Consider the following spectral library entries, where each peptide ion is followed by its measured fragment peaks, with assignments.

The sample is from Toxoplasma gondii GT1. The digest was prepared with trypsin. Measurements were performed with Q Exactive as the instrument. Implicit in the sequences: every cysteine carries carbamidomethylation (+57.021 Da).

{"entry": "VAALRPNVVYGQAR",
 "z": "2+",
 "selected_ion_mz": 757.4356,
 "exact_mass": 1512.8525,
 "masses": [110.071,112.087,120.081,129.103,130.087,136.076,143.118,147.113,157.133,158.092,167.093,171.113,175.119,190.082,197.129,199.144,207.113,210.027,210.051,213.160,235.108,242.150,302.186,303.178,324.203,414.211,503.258,511.339,577.272,594.299,667.840,693.367,695.839,704.343,704.840,733.346,734.334,748.419,748.928,752.328,800.333,804.381,821.499,833.400,834.404,920.570,932.449,986.486,989.458,1003.532,1046.485,1078.551,1079.538,1083.637,1133.519,1140.653,1142.598,1188.605,1214.652,1268.704,1280.582,1311.748,1339.752,1357.750],
 "heights": [124,76,360,465,72,257,160,120,80,125,82,168,451,129,79,78,170,166,153,73,191,267,126,88,91,96,88,309,86,124,95,91,72,100,117,164,105,107,285,80,72,233,106,94,111,235,94,84,130,999,218,125,81,122,316,100,116,86,82,79,107,96,133,93],
 "label": ["","Imm-R-NH3","","","","Imm-Y","a2","","","y1-NH3","","b2","y1","","","int(VV)","","","","","","b3","","","","y4-NH3","","b5","y5-NH3","y5","","y6","","","","","","","","","","","b8","","","b9","","","","y9","","","","b10","","b11","y10-NH3","","","b12","","a13","b13",""]}
Conf.: 99%

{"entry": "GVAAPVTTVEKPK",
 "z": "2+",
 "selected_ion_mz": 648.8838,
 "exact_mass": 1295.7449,
 "masses": [101.071,102.056,115.087,129.066,129.103,130.086,136.076,143.082,147.113,155.118,157.097,159.076,169.097,169.134,175.119,183.113,187.072,197.128,200.103,210.242,226.155,228.135,234.145,240.134,244.166,254.150,271.140,271.176,280.165,298.176,299.172,372.262,381.215,399.222,431.214,477.229,480.284,490.791,498.297,499.798,512.897,513.231,535.321,537.316,545.921,578.273,600.374,600.807,627.338,638.325,640.318,669.366,701.421,707.319,725.403,755.434,768.842,793.417,794.423,802.469,901.544,998.589,1069.629,1140.664],
 "heights": [63,97,45,43,404,43,56,43,57,42,302,46,43,165,114,152,69,140,68,105,60,999,38,71,124,78,38,181,36,67,154,83,54,40,39,49,82,58,53,342,140,71,89,60,42,61,53,75,96,51,54,37,86,45,58,172,37,39,61,311,79,802,58,73],
 "label": ["","Imm-E","int(AA-CO)","","a2","y1-NH3","","int(AA)","y1","","b2","","int(AP)","int(PV-CO)","","","","int(PV)","","","y2-H2O","b3","","int(AAP)","y2","","","a4","int(PVT-H2O)","int(PVT)","b4","y3","","int(PVTT)","int(TTVE)","","","y9-H2O 2+","int(PVTTV)","y9 2+","","","y10 2+","","","","y5","","int(PVTTVE)","","","","y6","","","","","","","y7","y8","y9","y10","y11"]}
Conf.: 99%

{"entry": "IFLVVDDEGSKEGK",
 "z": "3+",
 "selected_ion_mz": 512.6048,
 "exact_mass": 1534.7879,
 "masses": [110.071,120.081,129.102,130.086,136.076,141.102,143.118,147.113,169.098,171.149,173.128,175.119,185.165,187.144,199.145,201.123,204.135,213.160,215.102,233.165,234.144,240.134,249.123,261.159,283.144,304.257,304.299,368.157,374.243,381.222,409.230,425.200,426.734,429.750,435.246,458.250,469.232,482.714,486.265,487.298,532.248,548.291,581.781,586.308,605.327,608.337,618.820,633.320,638.325,667.348,685.384,734.359,747.379,761.437,832.388,849.396,855.390,858.492,869.482,946.414,947.399,964.421,1063.489,1162.554],
 "heights": [64,999,282,77,248,69,176,108,63,216,72,255,474,73,86,78,168,305,61,962,61,80,105,601,87,70,82,75,79,125,85,100,100,228,84,210,80,133,91,66,261,92,164,88,233,98,94,109,151,98,119,155,188,214,86,266,112,124,85,77,67,615,544,100],
 "label": ["","Imm-F","y1-H2O","y1-NH3","","","","y1","","int(VV-CO)","","","int(LV-CO)","","int(VV)","","y2","int(LV)","int(VD)","a2","","","","b2","","","","","b3","","","y8 2+","","","","","","y9 2+","","","y10 2+","","y11 2+","","y6","","","","y12 2+","","","y7","","","","y8","","","","y9-H2O","y9-NH3","y9","y10","y11"]}
Conf.: 99%